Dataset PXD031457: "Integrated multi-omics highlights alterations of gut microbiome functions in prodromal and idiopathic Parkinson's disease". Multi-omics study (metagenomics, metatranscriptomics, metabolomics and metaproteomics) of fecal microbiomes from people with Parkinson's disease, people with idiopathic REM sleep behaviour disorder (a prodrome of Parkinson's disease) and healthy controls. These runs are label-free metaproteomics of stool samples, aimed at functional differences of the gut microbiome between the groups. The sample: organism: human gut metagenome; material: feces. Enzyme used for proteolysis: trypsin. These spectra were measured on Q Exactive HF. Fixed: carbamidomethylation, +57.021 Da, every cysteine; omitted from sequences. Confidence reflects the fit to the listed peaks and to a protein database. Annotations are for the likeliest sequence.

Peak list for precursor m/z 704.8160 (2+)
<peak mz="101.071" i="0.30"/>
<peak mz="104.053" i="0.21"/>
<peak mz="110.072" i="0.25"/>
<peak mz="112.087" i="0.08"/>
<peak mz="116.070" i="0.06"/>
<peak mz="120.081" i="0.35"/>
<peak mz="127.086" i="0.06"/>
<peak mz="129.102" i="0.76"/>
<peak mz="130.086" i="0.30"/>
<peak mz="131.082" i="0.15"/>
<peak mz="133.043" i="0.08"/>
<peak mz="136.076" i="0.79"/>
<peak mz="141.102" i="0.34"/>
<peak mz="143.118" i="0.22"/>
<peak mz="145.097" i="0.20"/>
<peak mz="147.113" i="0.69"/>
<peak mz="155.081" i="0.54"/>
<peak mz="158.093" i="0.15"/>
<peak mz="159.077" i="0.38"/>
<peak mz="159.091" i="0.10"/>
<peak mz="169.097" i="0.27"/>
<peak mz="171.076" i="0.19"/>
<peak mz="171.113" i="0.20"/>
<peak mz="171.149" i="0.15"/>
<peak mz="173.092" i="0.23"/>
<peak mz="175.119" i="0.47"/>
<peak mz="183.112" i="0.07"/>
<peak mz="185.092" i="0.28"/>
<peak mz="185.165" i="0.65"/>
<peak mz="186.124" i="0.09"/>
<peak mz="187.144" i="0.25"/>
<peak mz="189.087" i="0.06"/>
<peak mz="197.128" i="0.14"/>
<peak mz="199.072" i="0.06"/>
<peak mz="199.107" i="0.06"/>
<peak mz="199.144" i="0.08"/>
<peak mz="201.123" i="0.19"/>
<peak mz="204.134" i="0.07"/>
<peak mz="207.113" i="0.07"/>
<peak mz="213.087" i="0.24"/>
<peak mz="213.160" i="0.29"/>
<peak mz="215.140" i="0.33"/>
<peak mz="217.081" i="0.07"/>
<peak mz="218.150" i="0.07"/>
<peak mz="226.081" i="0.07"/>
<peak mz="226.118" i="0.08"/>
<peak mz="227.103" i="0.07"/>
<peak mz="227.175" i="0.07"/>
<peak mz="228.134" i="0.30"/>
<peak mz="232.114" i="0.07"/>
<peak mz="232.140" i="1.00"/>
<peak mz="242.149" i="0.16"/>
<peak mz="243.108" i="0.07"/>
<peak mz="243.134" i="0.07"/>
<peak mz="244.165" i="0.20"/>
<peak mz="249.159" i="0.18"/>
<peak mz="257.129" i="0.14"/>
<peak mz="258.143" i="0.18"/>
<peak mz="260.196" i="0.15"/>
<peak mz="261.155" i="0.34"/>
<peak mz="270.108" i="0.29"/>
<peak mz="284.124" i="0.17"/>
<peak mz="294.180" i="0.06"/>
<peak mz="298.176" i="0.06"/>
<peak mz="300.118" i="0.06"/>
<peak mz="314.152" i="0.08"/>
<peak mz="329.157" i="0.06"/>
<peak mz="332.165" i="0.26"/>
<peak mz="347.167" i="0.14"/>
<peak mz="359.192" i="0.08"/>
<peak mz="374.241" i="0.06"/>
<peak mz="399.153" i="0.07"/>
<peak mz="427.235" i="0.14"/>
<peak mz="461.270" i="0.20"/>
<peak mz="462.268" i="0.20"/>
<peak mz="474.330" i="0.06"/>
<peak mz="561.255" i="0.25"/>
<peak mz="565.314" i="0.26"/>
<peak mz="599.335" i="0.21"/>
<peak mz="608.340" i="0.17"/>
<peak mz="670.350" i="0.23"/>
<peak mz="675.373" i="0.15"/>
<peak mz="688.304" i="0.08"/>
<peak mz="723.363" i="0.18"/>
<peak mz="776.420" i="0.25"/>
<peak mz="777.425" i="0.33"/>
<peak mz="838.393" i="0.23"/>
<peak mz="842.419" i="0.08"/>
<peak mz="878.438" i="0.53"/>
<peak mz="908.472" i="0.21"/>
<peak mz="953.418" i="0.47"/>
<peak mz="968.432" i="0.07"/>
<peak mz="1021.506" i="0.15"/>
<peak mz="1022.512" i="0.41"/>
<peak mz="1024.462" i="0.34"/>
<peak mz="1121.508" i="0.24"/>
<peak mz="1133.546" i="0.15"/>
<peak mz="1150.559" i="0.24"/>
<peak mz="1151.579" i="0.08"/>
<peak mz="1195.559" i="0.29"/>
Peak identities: 120.081 = imm F; 129.102 = y1-18; 130.086 = y1-17; 145.097 = a2; 147.113 = y1; 155.081 = b2-18; 173.092 = b2; 261.155 = y2; 270.108 = b3-18; 284.124 = int(DPA); 374.241 = y3; 399.153 = int(DPAN[+0.9840]); 461.270 = y4; 561.255 = y10^2+; 608.340 = y5; 723.363 = y6; 838.393 = y7; 953.418 = y8; 1024.462 = y9; 1121.508 = y10
Best match: ATDPAN[+0.9840]DDFSLNK
Reliability: 99%
Modifications: deamidation on N6; Molecular formula: C59H89N15O25; Monoisotopic mass: 1407.6154 Da; Precursor mass error: +1.4 ppm; Intensity explained: 29%; Bonds covered: 11 of 12; Neutral mass: 1407.617 Da; Residues whose order the peaks leave open: A1-T2